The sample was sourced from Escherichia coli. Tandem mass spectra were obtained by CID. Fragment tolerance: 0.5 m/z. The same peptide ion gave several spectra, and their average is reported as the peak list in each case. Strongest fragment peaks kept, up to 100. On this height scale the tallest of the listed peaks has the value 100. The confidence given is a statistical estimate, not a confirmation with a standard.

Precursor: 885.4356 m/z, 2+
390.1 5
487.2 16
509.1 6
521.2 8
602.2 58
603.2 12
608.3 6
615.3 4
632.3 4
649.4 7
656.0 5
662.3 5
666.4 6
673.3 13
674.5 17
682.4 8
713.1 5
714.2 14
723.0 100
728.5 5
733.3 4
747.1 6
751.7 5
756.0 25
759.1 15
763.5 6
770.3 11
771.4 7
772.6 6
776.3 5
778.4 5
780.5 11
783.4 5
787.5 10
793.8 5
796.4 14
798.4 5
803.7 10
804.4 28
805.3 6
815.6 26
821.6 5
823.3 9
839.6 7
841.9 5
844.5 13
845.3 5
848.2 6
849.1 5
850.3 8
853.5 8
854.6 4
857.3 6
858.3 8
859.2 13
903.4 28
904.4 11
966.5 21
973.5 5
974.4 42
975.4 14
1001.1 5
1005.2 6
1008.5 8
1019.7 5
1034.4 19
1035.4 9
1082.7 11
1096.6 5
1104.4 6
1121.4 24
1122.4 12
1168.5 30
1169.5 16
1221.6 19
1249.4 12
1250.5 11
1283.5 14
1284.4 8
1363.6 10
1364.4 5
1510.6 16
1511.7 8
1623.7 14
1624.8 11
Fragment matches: 521.2 is y4; 649.4 is y5 +Q; 796.4 is y6 +F; 966.5 is y8 +VA; 1168.5 is y10 +AM; 1283.5 is y11 +D; 841.9 is y14++ +RQD; 487.2 is b4; 602.2 is b5 +D; 673.3 is b6 +A; 804.4 is b7 +M; 903.4 is b8 +V; 974.4 is b9 +A; 1121.4 is b10 +F; 1249.4 is b11 +Q; 1363.6 is b12 +N; 1510.6 is b13 +F; 756.0 is b13++; 1623.7 is b14 +I; 632.3 is y5-NH3; 778.4 is y6-H2O; 1104.4 is b10-NH3; 776.3 is a7; 603.2 is b5 13C; 805.3 is b7 13C; 904.4 is b8 13C; 975.4 is b9 13C; 1122.4 is b10 13C; 1169.5 is y10 13C; 1250.5 is b11 13C; 1284.4 is y11 13C; 1364.4 is b12 13C; 1511.7 is b13 13C; 1624.8 is b14 13C
Best match: SRQDDAMVAFQNFIK (confidence 0.99)
Formula: C77H120N22O24S
Backbone bonds with an ion: 12 of 14
From protein: Cell division coordinator CpoB (cpoB, P45955)
Residues: 157-171
Residues the ladder does not order: R2-D4